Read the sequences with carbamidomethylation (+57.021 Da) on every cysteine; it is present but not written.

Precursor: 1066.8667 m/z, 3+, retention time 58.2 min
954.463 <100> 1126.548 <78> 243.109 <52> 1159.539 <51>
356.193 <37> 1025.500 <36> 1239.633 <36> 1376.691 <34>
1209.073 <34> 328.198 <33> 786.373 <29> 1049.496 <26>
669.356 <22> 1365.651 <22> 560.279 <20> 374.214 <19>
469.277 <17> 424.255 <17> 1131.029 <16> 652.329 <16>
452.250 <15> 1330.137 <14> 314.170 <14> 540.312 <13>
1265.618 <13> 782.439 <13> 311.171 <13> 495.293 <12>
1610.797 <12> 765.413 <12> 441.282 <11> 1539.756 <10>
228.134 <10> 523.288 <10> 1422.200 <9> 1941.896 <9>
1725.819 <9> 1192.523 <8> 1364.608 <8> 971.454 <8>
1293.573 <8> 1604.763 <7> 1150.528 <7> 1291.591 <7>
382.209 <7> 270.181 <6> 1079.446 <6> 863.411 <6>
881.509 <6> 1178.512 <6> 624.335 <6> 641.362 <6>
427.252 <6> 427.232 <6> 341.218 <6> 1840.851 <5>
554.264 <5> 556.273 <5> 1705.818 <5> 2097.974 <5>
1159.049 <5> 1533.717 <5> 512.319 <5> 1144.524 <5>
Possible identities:
  GANILAEIVGYGVTN[Deamidated]DAYHITAPAPEGEGAAR (98%)
PTMs: deamidation on N15
Chemical formula: C140H216N38O48
Monoisotopic mass: 3197.5629 Da
Precursor error: +4.8 ppm
Protein: 3-oxoacyl-[acyl-carrier-protein] synthase 2 (Cthe_0932, A3DDY7)
Species: Acetivibrio thermocellus
Precursor neutral mass: 3197.578 Da
Labelled peaks: 954.463 y10 | 1126.548 y12 | 243.109 b3 | 1159.539 y23++ | 356.193 b4 | 1025.500 y11 | 1239.633 y13 | 1376.691 y14 | 1209.073 y24++ | 328.198 a4 | 786.373 y8 | 1049.496 y21++ | 669.356 b7 | 1365.651 y27++ | 560.279 y6 | 374.214 y4 | 469.277 b5 | 1131.029 y22++ | 652.329 b7-NH3 | 452.250 b5-NH3 | 1330.137 y26++ | 314.170 internal LAE | 540.312 b6 | 1265.618 y25++ | 782.439 b8 | 1610.797 y16 | 765.413 b8-NH3 | 441.282 a5 | 1539.756 y15 | 228.134 internal NI | 523.288 b6-NH3 | 1422.200 y28++ | 1941.896 y19 | 1725.819 y17 | 971.454 y19++ | 1150.528 y23-H2O++ | 270.181 internal IVG | 863.411 y17++ | 881.509 b9 | 641.362 a7 | 341.218 internal NIL | 1840.851 y18 | 2097.974 y21 | 512.319 a6

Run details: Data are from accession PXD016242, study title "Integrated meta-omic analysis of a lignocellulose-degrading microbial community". Conditions of this sample: organism: SEM1b microbial consortium (Ruminiclostridium thermocellum, Coprothermobacter proteolyticus, Methanothermobacter thermautotrophicus and others); material: cells from culture; medium: spruce cellulose medium; time: 23 h. The proteins had been digested by trypsin. Instrument: Q Exactive, HCD.